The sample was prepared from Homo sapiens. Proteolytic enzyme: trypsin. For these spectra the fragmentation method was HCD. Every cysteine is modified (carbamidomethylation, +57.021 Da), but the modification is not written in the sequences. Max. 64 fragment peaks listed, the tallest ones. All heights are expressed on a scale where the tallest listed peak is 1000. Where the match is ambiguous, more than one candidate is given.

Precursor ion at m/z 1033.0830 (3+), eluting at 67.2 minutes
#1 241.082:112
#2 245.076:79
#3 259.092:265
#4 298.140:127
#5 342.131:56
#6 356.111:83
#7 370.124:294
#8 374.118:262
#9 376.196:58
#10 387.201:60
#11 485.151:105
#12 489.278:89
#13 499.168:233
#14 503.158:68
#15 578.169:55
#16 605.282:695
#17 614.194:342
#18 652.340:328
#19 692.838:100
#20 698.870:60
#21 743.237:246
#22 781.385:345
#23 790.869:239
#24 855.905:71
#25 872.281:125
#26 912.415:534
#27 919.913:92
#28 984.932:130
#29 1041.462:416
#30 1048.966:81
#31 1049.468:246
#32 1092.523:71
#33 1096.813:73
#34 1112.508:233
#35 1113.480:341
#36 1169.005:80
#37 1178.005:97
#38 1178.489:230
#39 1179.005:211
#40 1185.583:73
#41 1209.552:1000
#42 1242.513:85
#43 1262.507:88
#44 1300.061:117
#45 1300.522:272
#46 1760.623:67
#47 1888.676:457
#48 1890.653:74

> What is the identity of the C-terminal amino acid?
R, arginine.

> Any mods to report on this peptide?
Yes. On the peptide: cyclisation to pyroglutamate on the N-terminus.

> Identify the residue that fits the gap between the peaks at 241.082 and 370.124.
The gap equals 129.042 and corresponds to glutamate (E), which has a residue mass of 129.043.

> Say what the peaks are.
376.20 -> y3 +NSR; 489.28 -> y4 +L; 652.34 -> y5 +Y; 781.39 -> y6 +E; 912.42 -> y7 +M; 1041.46 -> y8 +E; 1112.51 -> y9 +A; 1209.55 -> y10 +P; 605.28 -> y10^2; 790.87 -> y13^2 +KDQ; 919.91 -> y15^2 +EE; 1048.97 -> y17^2 +EE; 1113.48 -> y18^2 +E; 1178.01 -> y19^2 +E; 1242.51 -> y20^2 +E; 241.08 -> b2 +[Gln->pyro-Glu]-QE; 370.12 -> b3 +E; 499.17 -> b4 +E; 614.19 -> b5 +D; 743.24 -> b6 +E; 872.28 -> b7 +E; 1760.62 -> b14; 1888.68 -> b15 +Q; 1169.01 -> y19-H2O^2; 342.13 -> a3; 245.08 -> int. ED; 259.09 -> int. EE; 298.14 -> int. PAE; 356.11 -> int. EED-H2O; 374.12 -> int. EED

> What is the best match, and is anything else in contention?
[Gln->pyro-Glu]-QEEEDEEEEEEEKDQPAEMEYLNSR - 99%

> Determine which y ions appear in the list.
y3, y4, y5, y6, y7, y8, y9, y10, y13, y15, y17, y18, y19 and y20.

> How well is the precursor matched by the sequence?
A theoretical m/z of 1033.0789 puts the error at +3.9 ppm.